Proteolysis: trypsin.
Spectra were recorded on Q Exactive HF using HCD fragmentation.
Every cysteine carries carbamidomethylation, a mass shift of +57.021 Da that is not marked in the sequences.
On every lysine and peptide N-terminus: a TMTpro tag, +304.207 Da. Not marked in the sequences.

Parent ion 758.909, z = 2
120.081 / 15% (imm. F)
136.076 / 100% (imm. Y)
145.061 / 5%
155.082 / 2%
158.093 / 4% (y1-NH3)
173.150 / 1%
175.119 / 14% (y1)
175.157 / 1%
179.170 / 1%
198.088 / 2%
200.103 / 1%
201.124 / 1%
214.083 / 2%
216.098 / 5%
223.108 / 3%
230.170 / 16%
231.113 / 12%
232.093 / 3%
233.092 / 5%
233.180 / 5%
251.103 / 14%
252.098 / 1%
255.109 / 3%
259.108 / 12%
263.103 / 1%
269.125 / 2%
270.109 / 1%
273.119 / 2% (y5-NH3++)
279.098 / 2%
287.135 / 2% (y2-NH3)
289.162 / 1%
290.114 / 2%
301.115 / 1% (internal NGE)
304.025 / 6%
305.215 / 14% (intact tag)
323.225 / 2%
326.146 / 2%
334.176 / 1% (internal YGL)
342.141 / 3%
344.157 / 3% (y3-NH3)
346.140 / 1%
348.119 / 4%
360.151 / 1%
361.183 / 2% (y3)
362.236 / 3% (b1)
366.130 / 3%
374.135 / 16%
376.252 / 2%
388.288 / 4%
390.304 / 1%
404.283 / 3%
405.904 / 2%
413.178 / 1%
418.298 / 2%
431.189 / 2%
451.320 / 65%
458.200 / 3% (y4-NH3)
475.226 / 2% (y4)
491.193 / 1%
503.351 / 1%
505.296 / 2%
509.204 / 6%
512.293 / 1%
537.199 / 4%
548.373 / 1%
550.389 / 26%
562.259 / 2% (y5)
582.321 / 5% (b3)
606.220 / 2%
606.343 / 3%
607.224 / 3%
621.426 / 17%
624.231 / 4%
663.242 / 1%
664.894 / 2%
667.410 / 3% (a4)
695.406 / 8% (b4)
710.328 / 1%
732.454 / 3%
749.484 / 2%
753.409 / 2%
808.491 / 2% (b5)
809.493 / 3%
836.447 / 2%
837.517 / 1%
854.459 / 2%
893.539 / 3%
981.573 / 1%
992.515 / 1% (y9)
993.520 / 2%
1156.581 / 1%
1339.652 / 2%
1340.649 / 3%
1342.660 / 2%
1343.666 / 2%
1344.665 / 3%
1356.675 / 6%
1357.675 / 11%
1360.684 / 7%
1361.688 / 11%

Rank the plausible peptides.
GYGLIFSNGER
Confidence: high
Next best: -

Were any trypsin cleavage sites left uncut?
It has none.

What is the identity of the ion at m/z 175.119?
Identity of m/z 175.119: y1 - the last residue (R), charge 1+.